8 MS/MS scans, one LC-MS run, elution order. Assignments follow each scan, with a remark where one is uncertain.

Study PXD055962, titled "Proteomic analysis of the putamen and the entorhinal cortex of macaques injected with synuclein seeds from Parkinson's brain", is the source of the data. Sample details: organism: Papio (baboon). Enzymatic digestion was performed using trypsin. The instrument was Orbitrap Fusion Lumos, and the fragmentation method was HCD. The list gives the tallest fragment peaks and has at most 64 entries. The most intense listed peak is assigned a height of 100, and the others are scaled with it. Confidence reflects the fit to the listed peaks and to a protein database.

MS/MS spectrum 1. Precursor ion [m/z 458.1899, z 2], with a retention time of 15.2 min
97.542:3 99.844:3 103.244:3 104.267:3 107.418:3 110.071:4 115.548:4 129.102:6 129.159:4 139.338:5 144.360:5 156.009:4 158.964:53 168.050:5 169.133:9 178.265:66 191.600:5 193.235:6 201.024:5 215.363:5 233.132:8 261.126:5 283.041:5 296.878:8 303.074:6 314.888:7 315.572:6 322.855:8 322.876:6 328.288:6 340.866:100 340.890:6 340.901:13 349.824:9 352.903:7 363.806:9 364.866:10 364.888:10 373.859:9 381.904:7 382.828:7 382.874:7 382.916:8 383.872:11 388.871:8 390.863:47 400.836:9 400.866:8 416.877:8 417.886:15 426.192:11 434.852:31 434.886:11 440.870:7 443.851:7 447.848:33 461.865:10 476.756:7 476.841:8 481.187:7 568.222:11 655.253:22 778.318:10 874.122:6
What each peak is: 129.102 -> y1-18; 233.132 -> a2; 261.126 -> b2; 426.192 -> parent-64(2+); 481.187 -> y3; 568.222 -> y4; 655.253 -> y5
Proposed sequence: M[Oxidation]LSSC[Propionamide]C[Carbamidomethyl]K
Assignment confidence: 35%
Measured neutral mass: 914.365 Da

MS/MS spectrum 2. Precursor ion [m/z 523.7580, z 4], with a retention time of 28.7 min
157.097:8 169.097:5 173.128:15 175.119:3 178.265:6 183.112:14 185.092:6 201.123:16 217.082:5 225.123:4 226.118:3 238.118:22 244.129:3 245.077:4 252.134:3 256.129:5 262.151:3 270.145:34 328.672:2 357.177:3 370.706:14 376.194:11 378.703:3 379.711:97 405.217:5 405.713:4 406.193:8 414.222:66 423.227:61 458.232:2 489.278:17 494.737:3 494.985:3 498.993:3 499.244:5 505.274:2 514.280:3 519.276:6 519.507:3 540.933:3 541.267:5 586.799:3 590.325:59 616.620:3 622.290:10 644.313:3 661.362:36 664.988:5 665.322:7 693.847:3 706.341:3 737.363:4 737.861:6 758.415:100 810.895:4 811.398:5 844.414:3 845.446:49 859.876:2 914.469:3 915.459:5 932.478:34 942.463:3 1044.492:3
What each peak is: 244.129 -> y2-18; 328.672 -> y6(2+); 406.193 -> y4; 458.232 -> y9(2+); 498.993 -> y18(4+); 499.244 -> y18(4+) iso1; 519.276 -> y5; 519.507 -> parent-17(4+); 540.933 -> y15(3+); 541.267 -> y15(3+) iso1; 586.799 -> y11(2+); 622.290 -> y17(3+); 644.313 -> y12(2+); 664.988 -> y18(3+); 665.322 -> y18(3+) iso1; 693.847 -> y13(2+); 706.341 -> b6; 737.363 -> y14(2+); 737.861 -> y14(2+) iso1; 810.895 -> y15(2+); 811.398 -> y15(2+) iso1; 844.414 -> y8; 915.459 -> y9; 1044.492 -> y10
Proposed sequence: VKDEFSVDKEASTHISGDK
Assignment confidence: 40%
Measured neutral mass: 2091.003 Da

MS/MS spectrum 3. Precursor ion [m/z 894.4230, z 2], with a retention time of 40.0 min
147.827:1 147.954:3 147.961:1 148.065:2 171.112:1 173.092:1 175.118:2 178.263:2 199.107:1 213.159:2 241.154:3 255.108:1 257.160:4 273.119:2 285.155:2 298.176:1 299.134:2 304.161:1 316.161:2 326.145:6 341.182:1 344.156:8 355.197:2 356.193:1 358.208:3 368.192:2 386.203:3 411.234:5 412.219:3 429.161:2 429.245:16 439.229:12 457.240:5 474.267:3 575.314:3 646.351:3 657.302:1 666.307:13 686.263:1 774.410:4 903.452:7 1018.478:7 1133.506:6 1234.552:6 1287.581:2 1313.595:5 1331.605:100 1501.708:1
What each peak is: 171.112 -> internal-GI; 173.092 -> b2; 175.118 -> y1; 199.107 -> internal-PT; 273.119 -> internal-TGGG; 285.155 -> internal-GGGI; 304.161 -> y2; 316.161 -> a5; 326.145 -> b5-18; 344.156 -> b5; 429.161 -> internal-PTDD; 429.245 -> a6; 439.229 -> b6-18; 457.240 -> b6; 474.267 -> y4; 575.314 -> y5; 646.351 -> y6; 657.302 -> y12-18(2+); 666.307 -> y12(2+); 686.263 -> internal-PTDDEQ; 774.410 -> y7; 903.452 -> y8; 1018.478 -> y9; 1133.506 -> y10; 1234.552 -> y11; 1313.595 -> y12-18; 1331.605 -> y12; 1501.708 -> y14
Proposed sequence: ATGGGIPTDDEQATGLER
Assignment confidence: 99%
Modifications: none; Calculated monoisotopic mass: 1786.8333 Da; From protein: Cytochrome c oxidase subunit 5B, mitochondrial (A0A096NGT5); Protein positions: 32-49; Measured neutral mass: 1786.831 Da

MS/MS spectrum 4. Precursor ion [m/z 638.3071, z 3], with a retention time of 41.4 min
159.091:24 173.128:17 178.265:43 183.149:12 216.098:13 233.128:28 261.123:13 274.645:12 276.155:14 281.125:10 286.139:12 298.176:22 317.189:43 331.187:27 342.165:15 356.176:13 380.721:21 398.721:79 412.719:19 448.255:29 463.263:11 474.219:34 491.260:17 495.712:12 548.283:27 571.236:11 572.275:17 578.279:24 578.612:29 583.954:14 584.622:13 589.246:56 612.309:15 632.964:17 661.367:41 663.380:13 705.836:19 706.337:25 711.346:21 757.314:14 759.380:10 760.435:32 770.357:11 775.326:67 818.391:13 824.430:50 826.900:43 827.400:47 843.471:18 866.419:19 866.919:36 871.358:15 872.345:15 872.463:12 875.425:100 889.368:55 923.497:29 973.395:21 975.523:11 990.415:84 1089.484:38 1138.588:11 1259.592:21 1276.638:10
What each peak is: 173.128 -> a2; 412.719 -> y6(2+); 824.430 -> y6; 923.497 -> y7
Proposed sequence: TVFDDPEDAVFVRSM[Carbamidomethyl]K
Assignment confidence: 20%
Competing matches: TVFDDPEDAVFVRSMK[Carbamidomethyl], probability 15%
The peaks do not settle the modification site.
Measured neutral mass: 1911.899 Da

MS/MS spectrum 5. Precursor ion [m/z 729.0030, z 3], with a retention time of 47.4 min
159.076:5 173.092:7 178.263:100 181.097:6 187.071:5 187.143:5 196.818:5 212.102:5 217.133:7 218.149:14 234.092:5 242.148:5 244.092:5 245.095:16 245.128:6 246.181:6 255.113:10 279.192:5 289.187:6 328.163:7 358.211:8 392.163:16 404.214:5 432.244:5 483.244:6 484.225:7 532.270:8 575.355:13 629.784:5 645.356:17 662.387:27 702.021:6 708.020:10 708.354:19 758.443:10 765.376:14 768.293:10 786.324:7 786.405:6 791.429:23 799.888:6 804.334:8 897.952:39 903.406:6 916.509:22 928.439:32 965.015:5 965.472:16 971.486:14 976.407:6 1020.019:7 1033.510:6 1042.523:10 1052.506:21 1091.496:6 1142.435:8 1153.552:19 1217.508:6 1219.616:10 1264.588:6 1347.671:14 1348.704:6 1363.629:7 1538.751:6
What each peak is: 173.092 -> b2; 212.102 -> b3-18; 218.149 -> y2; 358.211 -> internal-PFL; 483.244 -> y8(2+); 575.355 -> y5; 645.356 -> y6-17; 662.387 -> y6; 786.324 -> b8-18; 791.429 -> y7; 804.334 -> b8; 903.406 -> b9; 965.472 -> y8; 1052.506 -> y9; 1153.552 -> y10; 1264.588 -> y11-18
Proposed sequence: ATGEESTQVETSC[Propionamide]ESPFLAK
Assignment confidence: 90%
Modifications: propionamide on C13; Calculated monoisotopic mass: 2183.9892 Da; From protein: Microtubule-associated protein (MAP2, A0A8I5R684); Protein positions: 856-875; Measured neutral mass: 2183.987 Da

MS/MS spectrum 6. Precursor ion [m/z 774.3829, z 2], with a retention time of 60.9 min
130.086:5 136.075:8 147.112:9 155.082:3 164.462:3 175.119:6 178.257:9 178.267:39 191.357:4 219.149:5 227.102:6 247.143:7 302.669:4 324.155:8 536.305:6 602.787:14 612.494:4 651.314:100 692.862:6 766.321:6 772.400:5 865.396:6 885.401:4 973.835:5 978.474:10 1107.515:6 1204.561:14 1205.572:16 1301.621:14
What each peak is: 130.086 -> y1-17; 147.112 -> y1; 219.149 -> a2; 227.102 -> internal-PE; 247.143 -> b2; 324.155 -> internal-PPE; 536.305 -> internal-PPEIV; 602.787 -> y10(2+); 651.314 -> y11(2+); 766.321 -> y6; 865.396 -> y7; 978.474 -> y8; 1107.515 -> y9; 1204.561 -> y10; 1205.572 -> y10 iso1; 1301.621 -> y11
Proposed sequence: VFPPEIVE[Methyl]QMGC[Carbamidomethyl]K
Assignment confidence: 80%
Measured neutral mass: 1546.751 Da

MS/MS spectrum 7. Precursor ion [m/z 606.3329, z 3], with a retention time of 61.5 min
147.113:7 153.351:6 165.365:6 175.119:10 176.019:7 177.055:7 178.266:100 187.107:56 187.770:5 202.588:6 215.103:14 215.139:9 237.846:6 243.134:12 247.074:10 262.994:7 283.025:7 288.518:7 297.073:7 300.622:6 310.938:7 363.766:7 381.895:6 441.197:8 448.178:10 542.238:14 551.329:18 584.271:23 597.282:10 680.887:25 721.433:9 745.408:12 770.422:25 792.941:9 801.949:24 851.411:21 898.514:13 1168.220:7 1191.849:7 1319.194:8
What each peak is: 147.113 -> y1; 187.107 -> a2; 215.103 -> b2; 680.887 -> y12(2+); 745.408 -> y13(2+); 770.422 -> y7; 792.941 -> y14-18(2+); 801.949 -> y14(2+); 898.514 -> y8
Proposed sequence: DVLETFTIKPC[Propionamide]PAAIK
Assignment confidence: 35%
Measured neutral mass: 1815.977 Da

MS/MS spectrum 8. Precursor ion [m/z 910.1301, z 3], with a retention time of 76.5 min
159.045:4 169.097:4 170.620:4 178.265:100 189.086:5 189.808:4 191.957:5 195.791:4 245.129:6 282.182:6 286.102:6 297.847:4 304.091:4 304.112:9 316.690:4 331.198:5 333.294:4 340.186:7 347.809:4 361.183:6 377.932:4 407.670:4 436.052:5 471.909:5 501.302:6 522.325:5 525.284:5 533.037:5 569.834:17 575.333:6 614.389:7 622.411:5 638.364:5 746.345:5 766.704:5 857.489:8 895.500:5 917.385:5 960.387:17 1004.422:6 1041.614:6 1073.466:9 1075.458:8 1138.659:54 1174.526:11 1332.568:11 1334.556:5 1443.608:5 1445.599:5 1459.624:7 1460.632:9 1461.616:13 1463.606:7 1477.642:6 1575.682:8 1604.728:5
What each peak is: 282.182 -> internal-IPA; 286.102 -> internal-SES-18; 304.112 -> internal-SES; 331.198 -> y3; 501.302 -> y5; 525.284 -> internal-PALGW; 569.834 -> y11(2+); 614.389 -> y6; 638.364 -> internal-PALGWI; 857.489 -> y8; 917.385 -> b8; 1004.422 -> b9; 1041.614 -> y10; 1075.458 -> b10; 1138.659 -> y11; 1174.526 -> b11; 1459.624 -> b14-18; 1460.632 -> b14-18 iso1; 1477.642 -> b14
Proposed sequence: GSNM[Oxidation]FNHLSAVSESIPALGWIAVSPK
Assignment confidence: 90%
Modifications: oxidation on M4; Calculated monoisotopic mass: 2727.3690 Da; From protein: Adenylyl cyclase-associated protein (CAP2, A0A096NL41); Protein positions: 126-151; Measured neutral mass: 2727.368 Da